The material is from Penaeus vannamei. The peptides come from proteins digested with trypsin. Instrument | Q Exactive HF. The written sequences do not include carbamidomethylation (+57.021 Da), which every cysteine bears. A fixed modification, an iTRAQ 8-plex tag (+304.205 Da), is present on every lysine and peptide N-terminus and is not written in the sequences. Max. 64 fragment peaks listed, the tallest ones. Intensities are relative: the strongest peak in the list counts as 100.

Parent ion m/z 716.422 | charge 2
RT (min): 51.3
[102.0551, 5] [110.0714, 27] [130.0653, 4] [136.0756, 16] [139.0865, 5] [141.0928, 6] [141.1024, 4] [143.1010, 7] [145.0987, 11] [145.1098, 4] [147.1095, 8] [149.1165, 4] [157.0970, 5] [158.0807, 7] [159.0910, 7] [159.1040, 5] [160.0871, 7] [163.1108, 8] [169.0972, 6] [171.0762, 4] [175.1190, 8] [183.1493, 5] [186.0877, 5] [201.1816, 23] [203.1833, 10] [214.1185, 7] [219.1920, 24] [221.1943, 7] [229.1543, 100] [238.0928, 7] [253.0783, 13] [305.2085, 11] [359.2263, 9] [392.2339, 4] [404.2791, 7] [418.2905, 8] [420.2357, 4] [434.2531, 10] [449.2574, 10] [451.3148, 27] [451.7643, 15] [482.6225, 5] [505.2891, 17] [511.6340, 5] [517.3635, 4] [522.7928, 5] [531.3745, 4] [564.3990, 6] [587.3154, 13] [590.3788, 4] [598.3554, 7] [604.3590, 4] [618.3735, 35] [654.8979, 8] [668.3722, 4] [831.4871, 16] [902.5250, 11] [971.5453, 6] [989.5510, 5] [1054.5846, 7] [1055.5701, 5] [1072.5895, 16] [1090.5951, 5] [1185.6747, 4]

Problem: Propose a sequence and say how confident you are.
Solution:
#1 EAIVNASTLPL (confident, 99%)

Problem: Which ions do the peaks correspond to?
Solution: y2 = 229.1543; b3 = 618.3735; b2 = 505.2891; b8-H2O = 1072.5895; b5 = 831.4871; b6 = 902.5250; cleaved tag = 305.2085; b1 = 434.2531; b7-H2O = 971.5453; Imm-E = 102.0551; b8 = 1090.5951; b7 = 989.5510; a3 = 590.3788; b9-H2O = 1185.6747